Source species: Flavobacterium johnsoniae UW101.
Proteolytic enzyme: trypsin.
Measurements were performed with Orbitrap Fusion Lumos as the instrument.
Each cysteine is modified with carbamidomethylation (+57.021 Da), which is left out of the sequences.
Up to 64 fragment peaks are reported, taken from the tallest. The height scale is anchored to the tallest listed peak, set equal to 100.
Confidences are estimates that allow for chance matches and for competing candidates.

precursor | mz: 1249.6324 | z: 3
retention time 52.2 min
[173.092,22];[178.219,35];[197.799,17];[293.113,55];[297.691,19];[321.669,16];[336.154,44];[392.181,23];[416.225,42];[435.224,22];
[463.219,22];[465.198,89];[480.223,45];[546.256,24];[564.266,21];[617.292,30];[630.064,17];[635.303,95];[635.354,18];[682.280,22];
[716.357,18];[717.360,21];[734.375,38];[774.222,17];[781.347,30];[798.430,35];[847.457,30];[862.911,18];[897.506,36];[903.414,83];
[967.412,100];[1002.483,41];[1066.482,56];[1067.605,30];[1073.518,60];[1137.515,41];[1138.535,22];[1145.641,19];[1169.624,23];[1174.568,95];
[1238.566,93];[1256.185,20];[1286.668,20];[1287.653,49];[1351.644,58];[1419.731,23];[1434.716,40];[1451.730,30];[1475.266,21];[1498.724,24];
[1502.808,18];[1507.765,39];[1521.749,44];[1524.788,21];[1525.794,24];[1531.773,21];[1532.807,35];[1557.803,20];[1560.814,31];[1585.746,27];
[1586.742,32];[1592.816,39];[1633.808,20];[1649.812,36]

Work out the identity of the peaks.
y4 = 480.22; y6 +SD = 682.28; y7 +V = 781.35; y9 +GE = 967.41; y10 +V = 1066.48; y11 +A = 1137.52; y12 +T = 1238.57; y13 +I = 1351.64; y14 +F = 1498.72; y15 +S = 1585.75; b2 +TA = 173.09; b3 +Y = 336.15; b4 +E = 465.20; b5 +V = 564.27; b6 +A = 635.30; b7 +V = 734.38; b8 +L = 847.46; y4-CH4SO = 416.23; y9-CH4SO = 903.41; y10-CH4SO = 1002.48; y11-CH4SO = 1073.52; y12-CH4SO = 1174.57; y13-CH4SO = 1287.65; y14-CH4SO = 1434.72; y15-CH4SO = 1521.75; y16-CH4SO = 1649.81; b5-H2O = 546.26; b6-H2O = 617.29; b7-H2O = 716.36; b27-NH3²⁺ = 1475.27; b28-NH3²⁺ = 1524.79; int. YE = 293.11; int. YEV = 392.18; int. AYEV = 463.22; y15 isotope = 1586.74

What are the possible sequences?
TAYEVAVLEQEKAVVQFKQSFITAVGEVSDAM(+15.99)SR, confident